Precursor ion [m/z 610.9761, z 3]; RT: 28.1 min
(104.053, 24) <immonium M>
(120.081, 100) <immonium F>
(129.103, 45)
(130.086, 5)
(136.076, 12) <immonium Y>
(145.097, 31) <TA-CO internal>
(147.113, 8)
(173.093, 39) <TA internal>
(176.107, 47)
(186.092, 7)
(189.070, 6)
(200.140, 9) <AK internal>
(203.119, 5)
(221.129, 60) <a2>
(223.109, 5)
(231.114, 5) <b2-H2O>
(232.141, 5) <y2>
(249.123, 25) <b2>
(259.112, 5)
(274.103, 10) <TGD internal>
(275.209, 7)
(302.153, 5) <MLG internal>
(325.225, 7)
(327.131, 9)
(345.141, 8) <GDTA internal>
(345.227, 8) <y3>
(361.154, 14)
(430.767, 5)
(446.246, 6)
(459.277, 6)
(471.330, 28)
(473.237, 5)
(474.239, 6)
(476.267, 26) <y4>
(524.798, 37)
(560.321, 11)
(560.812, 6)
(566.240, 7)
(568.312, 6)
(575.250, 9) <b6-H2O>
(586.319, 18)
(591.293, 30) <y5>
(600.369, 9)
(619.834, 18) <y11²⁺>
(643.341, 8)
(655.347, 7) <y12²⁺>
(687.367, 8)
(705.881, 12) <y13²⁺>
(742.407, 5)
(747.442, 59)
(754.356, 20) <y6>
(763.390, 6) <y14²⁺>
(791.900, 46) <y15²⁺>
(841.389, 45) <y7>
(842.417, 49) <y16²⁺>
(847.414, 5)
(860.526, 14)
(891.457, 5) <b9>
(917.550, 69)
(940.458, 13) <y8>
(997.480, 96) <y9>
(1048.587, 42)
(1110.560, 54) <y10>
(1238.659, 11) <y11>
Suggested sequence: FTGDTAKIGVSYDMLGR
Reliability: 99%
PTMs: none | Elemental formula: C80H127N21O26S | Theoretical neutral mass: 1829.8982 Da | Error: +4.5 ppm | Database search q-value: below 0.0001 | Protein's organism: Methanococcus maripaludis | Precursor neutral mass: 1829.906 Da | Order taken from the database: G16-R17

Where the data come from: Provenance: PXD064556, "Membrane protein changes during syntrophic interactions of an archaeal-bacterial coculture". Species listed for the study: Nitratidesulfovibrio vulgaris str. Hildenborough and Methanococcus maripaludis S2. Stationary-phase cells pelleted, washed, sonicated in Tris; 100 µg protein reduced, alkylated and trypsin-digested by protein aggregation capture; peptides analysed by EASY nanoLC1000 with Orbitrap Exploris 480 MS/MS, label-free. Recorded for this sample: treatment: monoculture; material: whole cells; medium: CCMA medium, anaerobic, 37 °C; time: stationary phase. The proteins underwent trypsin digestion. MS/MS on Orbitrap Exploris 480, fragmentation by HCD.